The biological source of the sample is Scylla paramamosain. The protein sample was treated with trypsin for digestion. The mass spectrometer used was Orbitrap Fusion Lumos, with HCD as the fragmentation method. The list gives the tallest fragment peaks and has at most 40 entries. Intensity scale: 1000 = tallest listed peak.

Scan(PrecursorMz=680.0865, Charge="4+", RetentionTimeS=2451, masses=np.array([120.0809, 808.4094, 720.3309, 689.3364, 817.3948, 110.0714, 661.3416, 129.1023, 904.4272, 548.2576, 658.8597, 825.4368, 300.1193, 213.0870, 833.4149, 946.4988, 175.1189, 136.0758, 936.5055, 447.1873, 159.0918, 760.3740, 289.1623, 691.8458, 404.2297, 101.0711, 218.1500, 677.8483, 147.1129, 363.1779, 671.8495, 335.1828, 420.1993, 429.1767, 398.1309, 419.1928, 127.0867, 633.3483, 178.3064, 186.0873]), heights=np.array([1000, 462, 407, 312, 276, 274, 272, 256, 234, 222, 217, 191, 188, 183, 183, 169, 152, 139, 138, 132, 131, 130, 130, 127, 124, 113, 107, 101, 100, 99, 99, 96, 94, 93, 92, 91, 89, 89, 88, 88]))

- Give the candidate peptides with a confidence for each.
    AGPHGQLFKPDSFVFGQSGAGNNWAK (prob. 99%)

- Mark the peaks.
  y1 147.1129; y2 218.1500; y3 404.2297; y6 689.3364; y7 760.3740; y8 817.3948; y9 904.4272; b4 363.1779; b5 420.1993; b6 548.2576; b7 661.3416; b8 808.4094; b9 936.5055; b13^2 691.8458; y1-18 129.1023; a2 101.0711; a4 335.1828; a7 633.3483; internal-GQ 186.0873; internal-PD 213.0870; internal-PDS 300.1193; internal-PDSF 447.1873; imm. H 110.0714; imm. F 120.0809; imm. W 159.0918